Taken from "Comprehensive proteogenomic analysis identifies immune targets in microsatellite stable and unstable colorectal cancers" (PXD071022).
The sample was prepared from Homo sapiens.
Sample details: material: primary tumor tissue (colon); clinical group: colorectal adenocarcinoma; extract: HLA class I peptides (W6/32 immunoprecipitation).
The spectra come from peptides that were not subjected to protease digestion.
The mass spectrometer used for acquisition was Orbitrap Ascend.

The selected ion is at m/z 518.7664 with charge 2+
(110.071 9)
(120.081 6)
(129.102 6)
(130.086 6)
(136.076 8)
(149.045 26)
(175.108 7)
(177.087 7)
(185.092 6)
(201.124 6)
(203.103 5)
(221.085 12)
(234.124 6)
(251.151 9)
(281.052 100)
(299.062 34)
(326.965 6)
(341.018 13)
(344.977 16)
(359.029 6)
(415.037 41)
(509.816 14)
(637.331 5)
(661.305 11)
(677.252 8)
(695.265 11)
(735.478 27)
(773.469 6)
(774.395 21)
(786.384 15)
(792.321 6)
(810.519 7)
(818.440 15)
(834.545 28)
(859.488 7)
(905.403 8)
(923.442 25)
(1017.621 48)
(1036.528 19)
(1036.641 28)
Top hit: IHDTLGHML
How sure: 90%
PTMs: none
Calculated monoisotopic mass: 1035.5172 Da
Bond coverage: 4 of 8
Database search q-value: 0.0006
Neutral mass: 1035.518 Da
Peaks accounted for: 923.44 y8 | 774.40 b7 | 1036.53 precursor | 786.38 y7 | 251.15 b2 | 110.07 immonium H | 637.33 b6